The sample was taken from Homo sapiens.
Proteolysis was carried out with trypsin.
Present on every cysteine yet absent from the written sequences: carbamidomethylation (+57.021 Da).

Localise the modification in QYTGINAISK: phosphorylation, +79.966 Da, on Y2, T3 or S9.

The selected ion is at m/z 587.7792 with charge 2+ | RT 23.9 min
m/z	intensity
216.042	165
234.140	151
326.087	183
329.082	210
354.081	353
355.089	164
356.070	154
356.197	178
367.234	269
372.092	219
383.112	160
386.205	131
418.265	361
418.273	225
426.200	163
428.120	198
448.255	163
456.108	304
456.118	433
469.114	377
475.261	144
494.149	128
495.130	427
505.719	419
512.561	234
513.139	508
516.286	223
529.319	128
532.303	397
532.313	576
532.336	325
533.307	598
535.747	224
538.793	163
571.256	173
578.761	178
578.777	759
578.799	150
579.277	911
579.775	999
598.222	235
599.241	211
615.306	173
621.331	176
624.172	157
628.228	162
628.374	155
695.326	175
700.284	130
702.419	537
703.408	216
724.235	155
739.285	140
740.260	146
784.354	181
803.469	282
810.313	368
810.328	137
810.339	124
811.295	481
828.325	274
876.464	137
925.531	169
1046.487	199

Evidence: b2+ at 372.092 and y8+ at 803.469. Fits Y2. Does not fit T3. Putting the modification on Y2 matches y4+ at 418.265, y5+ at 532.313 and y7+ at 702.419; putting it on S9 does not. The site of modification is Y2; the peptide is QY(ph)TGINAISK.

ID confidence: 0.99
Ions assigned: 579.775 is parent-NH3++ isotope, 579.277 is parent-NH3++, 578.777 is parent-H2O++, 532.313 is y5+, 702.419 is y7+, 513.139 is b4-NH3+, 811.295 is b7-NH3+, 456.118 is b3-NH3+, 810.313 is b7-H2O+, 418.265 is y4+, 354.081 is b2-H2O+, 803.469 is y8+, 828.325 is b7+, 372.092 is b2+, 1046.487 is y9+, 216.042 is immonium Y(ph), 538.793 is parent-H3PO4++, 628.374 is y6-NH3+, 234.140 is y2+, 740.260 is b6-NH3+, 739.285 is b6-H2O+, 386.205 is internal-TGIN